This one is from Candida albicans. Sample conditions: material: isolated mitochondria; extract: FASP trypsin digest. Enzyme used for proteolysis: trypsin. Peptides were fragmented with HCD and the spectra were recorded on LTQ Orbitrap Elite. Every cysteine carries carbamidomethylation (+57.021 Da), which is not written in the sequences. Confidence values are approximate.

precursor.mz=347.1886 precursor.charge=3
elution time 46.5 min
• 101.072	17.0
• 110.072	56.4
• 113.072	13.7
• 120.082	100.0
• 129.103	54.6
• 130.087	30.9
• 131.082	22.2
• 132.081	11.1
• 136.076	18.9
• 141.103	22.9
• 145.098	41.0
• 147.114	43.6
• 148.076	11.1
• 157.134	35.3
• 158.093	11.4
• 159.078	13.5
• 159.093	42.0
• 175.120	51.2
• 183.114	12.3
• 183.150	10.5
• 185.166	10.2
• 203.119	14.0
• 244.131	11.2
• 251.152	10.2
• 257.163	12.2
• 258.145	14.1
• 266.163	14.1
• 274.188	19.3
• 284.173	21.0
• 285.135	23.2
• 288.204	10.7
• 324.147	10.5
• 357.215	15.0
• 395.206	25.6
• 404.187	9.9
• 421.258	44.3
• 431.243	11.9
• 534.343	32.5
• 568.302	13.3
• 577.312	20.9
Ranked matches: {"TALWHFHK": "confident"}
Share of listed intensity explained: 44% | Cleavages seen: 4 of 7 | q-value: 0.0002
Ions assigned:
mz,ion
110.07,imm(H)
120.08,imm(F)
129.10,y1-H2O
130.09,y1-NH3
145.10,a2
147.11,y1
159.09,imm(W)
266.16,y2-H2O
284.17,y2
431.24,y3
568.30,y4